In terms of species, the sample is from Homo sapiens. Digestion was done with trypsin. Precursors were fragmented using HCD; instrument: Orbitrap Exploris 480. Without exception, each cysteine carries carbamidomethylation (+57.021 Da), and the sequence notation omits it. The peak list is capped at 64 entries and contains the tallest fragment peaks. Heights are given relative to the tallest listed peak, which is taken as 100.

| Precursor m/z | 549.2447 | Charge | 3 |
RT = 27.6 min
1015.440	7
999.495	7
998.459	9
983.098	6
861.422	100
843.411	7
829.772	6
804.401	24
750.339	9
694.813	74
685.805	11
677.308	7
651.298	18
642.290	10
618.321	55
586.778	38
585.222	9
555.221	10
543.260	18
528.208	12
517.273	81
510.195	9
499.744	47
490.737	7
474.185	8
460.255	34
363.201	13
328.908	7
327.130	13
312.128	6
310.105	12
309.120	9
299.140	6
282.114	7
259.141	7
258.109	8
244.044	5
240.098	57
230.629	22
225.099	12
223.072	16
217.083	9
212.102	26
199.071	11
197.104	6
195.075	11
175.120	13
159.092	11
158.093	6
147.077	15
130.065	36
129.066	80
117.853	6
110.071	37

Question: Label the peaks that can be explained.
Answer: 110.071 is H immonium | 158.093 is y1-NH3+ | 159.092 is W immonium | 175.120 is y1+ | 197.104 is int(SH-CO) | 199.071 is int(SE-H2O) | 217.083 is int(SE) | 225.099 is int(SH) | 230.629 is y4++ | 240.098 is b2-H2O+ | 258.109 is b2+ | 259.141 is y5++ | 312.128 is int(SSH) | 327.130 is b3-H2O+ | 363.201 is y3+ | 460.255 is y4+ | 474.185 is b4+ | 490.737 is y9-H2O++ | 499.744 is y9++ | 517.273 is y5+ | 543.260 is y10++ | 586.778 is y11++ | 618.321 is y6+ | 642.290 is y12-H2O++ | 651.298 is y12++ | 685.805 is y13-H2O++ | 694.813 is y13++ | 804.401 is y7+ | 843.411 is y8-H2O+ | 861.422 is y8+

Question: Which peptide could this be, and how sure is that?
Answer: EQSESSHGWTGPSTR
Probability correct: 99%